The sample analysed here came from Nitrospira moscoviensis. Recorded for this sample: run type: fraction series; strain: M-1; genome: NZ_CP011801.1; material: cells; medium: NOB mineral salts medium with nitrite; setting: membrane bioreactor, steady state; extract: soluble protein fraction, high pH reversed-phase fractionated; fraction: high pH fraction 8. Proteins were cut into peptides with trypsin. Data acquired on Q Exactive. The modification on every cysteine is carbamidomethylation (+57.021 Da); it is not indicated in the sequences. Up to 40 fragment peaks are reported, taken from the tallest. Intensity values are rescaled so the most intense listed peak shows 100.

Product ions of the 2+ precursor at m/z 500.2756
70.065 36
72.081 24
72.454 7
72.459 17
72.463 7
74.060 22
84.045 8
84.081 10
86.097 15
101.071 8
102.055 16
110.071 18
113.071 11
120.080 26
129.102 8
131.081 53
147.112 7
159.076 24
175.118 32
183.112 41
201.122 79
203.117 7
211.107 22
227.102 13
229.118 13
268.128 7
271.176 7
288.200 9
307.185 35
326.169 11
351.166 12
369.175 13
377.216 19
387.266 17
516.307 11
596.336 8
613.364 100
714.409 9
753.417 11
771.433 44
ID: EVGTPEVLR (99%)
Modifications: none
Mass error: -3.0 ppm
Share of listed intensity explained: 79%
Organism: Nitrospira moscoviensis
Residues whose order the peaks leave open: E1-V2
Fragment annotation: 175.118 [y(1)], 288.200 [y(2)], 387.266 [y(3)], 516.307 [y(4)], 613.364 [y(5)], 307.185 [y(5)(2+)], 714.409 [y(6)], 771.433 [y(7)], 229.118 [b(2)], 271.176 [y(2)-NH3], 596.336 [y(5)-NH3], 753.417 [y(7)-H2O], 377.216 [y(7)-H2O(2+)], 211.107 [b(2)-H2O], 268.128 [b(3)-H2O], 369.175 [b(4)-H2O], 102.055 [a(1)], 201.122 [a(2)], 131.081 [internal GT-CO], 159.076 [internal GT], 227.102 [internal PE], 326.169 [internal PEV], 70.065 [imm. P], 72.081 [imm. V], 74.060 [imm. T], 84.045 [imm. E-H2O], 86.097 [imm. L/I]